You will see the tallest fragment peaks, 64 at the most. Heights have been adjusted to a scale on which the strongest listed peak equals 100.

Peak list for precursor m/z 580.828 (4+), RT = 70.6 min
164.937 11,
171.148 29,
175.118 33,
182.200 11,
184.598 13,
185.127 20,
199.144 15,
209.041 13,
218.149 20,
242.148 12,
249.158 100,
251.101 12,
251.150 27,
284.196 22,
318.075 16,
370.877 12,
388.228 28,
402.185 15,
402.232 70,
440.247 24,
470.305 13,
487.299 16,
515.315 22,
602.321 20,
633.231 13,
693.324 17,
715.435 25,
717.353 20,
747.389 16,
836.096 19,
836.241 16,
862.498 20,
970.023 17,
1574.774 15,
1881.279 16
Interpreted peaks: 175.12 (y1 +R), 388.23 (y3 +VN), 487.30 (y4 +V), 602.32 (y5 +D), 717.35 (y6 +D), 185.13 (b2 +AI), 284.20 (b3 +V)
Proposed sequence: AIVVVNKIDRPDAVIDDVVNR
Conf.: fairly high
Alternative assignments: none in contention
Modified residues: none | Molecular formula: C101H174N30O32 | Share of listed intensity explained: 21% | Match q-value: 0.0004 | Source protein: Large ribosomal subunit assembly factor BipA (bipA, A0A0K2GJ89) | Position in protein: 132-152 | Species: Nitrospira moscoviensis | Measured neutral mass: 2319.283 Da | Residues the ladder does not order: A1-I2, V4-I15, V19-N20
Likely also present: YILHTHLFSLLPSAK, charge 3, m/z 580.66; its peaks: 218.15 (y2), 402.23 (y4), 515.32 (y5), 715.44 (y7), 862.50 (y8)

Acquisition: Organism(s): Nitrospira moscoviensis. Conditions of this sample: run type: fraction series; strain: M-1; genome: NZ_CP011801.1; material: cells; medium: NOB mineral salts medium with nitrite; setting: membrane bioreactor, steady state; extract: soluble protein fraction, high pH reversed-phase fractionated; fraction: high pH fraction 8. Proteins were digested with trypsin. Instrument of acquisition: Q Exactive.